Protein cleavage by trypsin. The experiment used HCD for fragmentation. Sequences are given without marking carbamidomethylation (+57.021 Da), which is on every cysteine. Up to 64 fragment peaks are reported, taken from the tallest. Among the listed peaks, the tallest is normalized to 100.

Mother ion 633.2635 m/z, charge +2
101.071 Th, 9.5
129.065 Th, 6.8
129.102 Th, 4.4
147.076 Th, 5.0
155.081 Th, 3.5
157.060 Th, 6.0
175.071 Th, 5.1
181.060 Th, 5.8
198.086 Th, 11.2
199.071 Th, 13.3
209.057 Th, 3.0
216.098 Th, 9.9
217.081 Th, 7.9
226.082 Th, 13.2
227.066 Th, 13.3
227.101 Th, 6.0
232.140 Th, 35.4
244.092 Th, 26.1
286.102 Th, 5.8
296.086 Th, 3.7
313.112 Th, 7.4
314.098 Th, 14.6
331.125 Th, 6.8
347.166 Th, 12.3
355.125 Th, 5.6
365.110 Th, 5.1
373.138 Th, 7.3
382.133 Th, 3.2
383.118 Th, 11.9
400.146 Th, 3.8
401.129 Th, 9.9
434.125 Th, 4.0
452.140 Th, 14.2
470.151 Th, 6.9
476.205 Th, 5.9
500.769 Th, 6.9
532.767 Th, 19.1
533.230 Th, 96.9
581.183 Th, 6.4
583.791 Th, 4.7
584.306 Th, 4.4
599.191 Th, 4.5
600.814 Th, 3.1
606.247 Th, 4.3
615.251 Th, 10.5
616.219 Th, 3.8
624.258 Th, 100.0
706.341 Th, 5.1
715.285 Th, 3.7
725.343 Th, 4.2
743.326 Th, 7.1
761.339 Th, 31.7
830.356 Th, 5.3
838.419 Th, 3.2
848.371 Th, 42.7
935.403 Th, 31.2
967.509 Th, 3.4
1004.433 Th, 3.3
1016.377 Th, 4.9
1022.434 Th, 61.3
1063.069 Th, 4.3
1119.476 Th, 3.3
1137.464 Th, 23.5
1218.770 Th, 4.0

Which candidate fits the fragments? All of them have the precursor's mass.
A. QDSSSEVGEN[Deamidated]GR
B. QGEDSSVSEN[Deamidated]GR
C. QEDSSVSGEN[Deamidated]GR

QDSSSEVGEN[Deamidated]GR, option A.

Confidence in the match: 99%
Annotation: y2 232.140 | y3 347.166 | y4 476.205 | y5 533.230 | y7 761.339 | y8 848.371 | y9 935.403 | y10 1022.434 | y11 1137.464 | b2 244.092 | b3 331.125 | y7-H2O 743.326 | y8-H2O 830.356 | y10-H2O 1004.433 | b2-H2O 226.082 | b2-NH3 227.066 | b3-H2O 313.112 | b3-NH3 314.098 | b4-H2O 400.146 | b4-NH3 401.129 | b6-H2O 616.219 | b7-H2O 715.285 | b10-H2O 1016.377 | a1 101.071 | a2 216.098 | parent-H2O²⁺ 624.258 | int SS-CO 147.076 | int SS-H2O 157.060 | int SS 175.071 | int SE-H2O 199.071 | int SE 217.081